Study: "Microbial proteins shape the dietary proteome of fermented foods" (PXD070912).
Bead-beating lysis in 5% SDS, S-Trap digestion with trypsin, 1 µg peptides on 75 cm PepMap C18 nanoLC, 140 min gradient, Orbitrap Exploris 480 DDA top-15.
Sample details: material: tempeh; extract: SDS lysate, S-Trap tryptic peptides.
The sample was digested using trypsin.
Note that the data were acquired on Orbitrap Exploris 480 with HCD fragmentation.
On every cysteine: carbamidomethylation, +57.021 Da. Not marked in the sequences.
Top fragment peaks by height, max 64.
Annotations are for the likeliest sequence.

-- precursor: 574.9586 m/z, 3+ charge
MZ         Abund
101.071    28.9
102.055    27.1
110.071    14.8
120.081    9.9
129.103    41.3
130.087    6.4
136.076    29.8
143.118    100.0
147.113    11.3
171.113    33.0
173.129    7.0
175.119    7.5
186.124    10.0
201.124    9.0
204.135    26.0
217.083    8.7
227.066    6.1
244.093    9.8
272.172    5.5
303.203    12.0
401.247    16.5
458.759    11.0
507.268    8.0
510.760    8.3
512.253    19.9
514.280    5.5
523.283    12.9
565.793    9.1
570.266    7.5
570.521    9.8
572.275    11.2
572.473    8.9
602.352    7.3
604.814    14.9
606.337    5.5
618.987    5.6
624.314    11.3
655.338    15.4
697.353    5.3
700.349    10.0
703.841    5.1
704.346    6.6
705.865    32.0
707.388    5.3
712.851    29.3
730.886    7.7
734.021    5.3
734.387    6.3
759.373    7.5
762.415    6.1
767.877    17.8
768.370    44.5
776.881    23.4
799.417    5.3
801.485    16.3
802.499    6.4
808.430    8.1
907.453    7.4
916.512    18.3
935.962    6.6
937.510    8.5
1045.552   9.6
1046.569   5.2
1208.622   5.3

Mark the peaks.
101.071  immonium Q
102.055  immonium E
129.103  y1-H2O
130.087  y1-NH3
136.076  immonium Y
143.118  a2
147.113  y1
171.113  b2
186.124  y2-H2O
204.135  y2
217.083  internal DT
244.093  internal QD
303.203  y3
401.247  y8^2+
458.759  y9^2+
514.280  y10-H2O^2+
523.283  y10^2+
602.352  y6
604.814  y11^2+
655.338  y12^2+
703.841  y13-H2O^2+
704.346  y13-H2O^2+ isotope
712.851  y13^2+
767.877  y14-H2O^2+
768.370  y14-NH3^2+
776.881  y14^2+
801.485  y8
916.512  y9
1045.552  y10
1208.622  y11

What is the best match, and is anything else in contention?
AVQDTYEN[Deamidated]AKEAVVGK
P(correct): 99%

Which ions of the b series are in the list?
b2.

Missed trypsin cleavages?
Count: 1. Location: after K10.